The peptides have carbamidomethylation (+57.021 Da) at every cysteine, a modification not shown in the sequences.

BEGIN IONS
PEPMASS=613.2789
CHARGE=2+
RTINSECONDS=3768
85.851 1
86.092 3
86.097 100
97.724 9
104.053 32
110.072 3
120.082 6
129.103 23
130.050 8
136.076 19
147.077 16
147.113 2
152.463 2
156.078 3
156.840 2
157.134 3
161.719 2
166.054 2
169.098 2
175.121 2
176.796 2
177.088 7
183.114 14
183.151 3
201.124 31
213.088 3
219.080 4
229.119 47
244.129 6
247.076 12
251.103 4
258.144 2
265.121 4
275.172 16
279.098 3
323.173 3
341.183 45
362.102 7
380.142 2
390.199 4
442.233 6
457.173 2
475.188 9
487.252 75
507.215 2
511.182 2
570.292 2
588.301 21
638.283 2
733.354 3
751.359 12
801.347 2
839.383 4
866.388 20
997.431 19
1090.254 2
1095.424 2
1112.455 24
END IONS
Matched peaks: 147.077 (y1); 275.172 (y2); 390.199 (y3); 487.252 (y4); 588.301 (y5); 751.359 (y6); 866.388 (y7); 997.431 (y8); 1112.455 (y9); 229.119 (b2); 475.188 (b4); 130.050 (y1-17); 258.144 (y2-17); 570.292 (y5-18); 733.354 (y6-18); 1095.424 (y9-17); 457.173 (b4-18); 201.124 (a2); 213.088 (internal PD); 219.080 (internal DM-28); 244.129 (internal DK); 247.076 (internal DM); 251.103 (internal DY-28); 265.121 (internal YT); 279.098 (internal DY); 341.183 (internal PDK); 362.102 (internal DMD); 442.233 (internal TPDK); 86.097 (immonium L/I); 104.053 (immonium M); 136.076 (immonium Y)
Peptide: IDMDYTPDKQ [very strong, 99%]
Monoisotopic mass: 1224.5333 Da
Precursor mass error: +8.1 ppm
Intensity explained: 84%
Bond coverage: 9 of 9
Organism: Nematostella vectensis
Neutral mass: 1224.543 Da
Residues the ladder does not order: none

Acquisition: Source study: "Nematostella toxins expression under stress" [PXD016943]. Species sampled: Nematostella vectensis. Recorded for this sample: material: whole polyps (3 females pooled); strain: North Carolina population; treatment: control (20 °C, normal conditions). The digesting enzyme was trypsin. These are HCD spectra acquired on Q Exactive.